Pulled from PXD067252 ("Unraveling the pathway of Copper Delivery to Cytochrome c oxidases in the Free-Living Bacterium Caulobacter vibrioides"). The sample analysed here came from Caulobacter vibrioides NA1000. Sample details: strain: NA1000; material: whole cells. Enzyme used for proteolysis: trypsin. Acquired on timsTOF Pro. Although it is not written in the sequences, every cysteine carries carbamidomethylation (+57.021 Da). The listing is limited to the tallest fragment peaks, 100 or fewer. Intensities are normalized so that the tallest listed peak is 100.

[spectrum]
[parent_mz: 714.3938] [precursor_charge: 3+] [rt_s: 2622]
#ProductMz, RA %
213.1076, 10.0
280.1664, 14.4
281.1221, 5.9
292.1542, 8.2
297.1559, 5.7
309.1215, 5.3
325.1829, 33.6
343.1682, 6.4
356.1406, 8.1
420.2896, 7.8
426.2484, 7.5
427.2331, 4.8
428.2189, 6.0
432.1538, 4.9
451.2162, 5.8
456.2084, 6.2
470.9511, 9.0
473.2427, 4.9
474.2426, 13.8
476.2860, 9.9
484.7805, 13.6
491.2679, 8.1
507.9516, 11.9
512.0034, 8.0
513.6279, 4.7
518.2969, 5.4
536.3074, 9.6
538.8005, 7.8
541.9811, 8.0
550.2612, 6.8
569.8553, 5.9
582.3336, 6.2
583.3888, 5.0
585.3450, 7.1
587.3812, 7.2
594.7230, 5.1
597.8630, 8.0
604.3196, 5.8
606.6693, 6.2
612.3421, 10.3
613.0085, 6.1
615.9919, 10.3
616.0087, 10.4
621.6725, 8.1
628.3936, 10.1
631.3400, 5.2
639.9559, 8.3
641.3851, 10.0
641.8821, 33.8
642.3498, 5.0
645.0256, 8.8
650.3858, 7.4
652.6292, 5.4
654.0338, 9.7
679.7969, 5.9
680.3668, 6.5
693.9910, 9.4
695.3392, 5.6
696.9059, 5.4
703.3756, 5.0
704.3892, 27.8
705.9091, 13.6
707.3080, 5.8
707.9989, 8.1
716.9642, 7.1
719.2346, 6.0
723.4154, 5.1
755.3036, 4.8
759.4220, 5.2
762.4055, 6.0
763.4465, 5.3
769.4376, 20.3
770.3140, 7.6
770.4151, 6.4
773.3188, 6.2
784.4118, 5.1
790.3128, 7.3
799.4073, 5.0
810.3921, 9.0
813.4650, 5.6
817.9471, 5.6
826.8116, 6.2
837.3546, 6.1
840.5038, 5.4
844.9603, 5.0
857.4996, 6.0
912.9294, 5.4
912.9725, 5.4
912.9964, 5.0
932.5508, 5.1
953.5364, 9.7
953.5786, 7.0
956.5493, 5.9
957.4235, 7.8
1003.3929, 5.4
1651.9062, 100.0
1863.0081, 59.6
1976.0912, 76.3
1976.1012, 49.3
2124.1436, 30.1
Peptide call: VRLDKEVQSLIQQNPNLF
ID confidence: probable
Precursor error: -2.1 ppm | Intensity explained: 29% | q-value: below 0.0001 | Protein match: YnbE-like lipoprotein (CCNA_03666, A0A0H3CDP7) | Measured neutral mass: 2140.160 Da | Order taken from the database: V1-V7, S9-I11, P15-N16
Peak assignments: 1651.91 is b14; 1976.09 is b17; 1863.01 is b16; 769.44 is b13(2+); 484.78 is b8(2+); 641.39 is b11(2+); 604.32 is y5; 817.95 is b14-NH3(2+); 696.91 is b12-NH3(2+); 840.50 is b7; 723.42 is b6-H2O; 473.24 is y4-NH3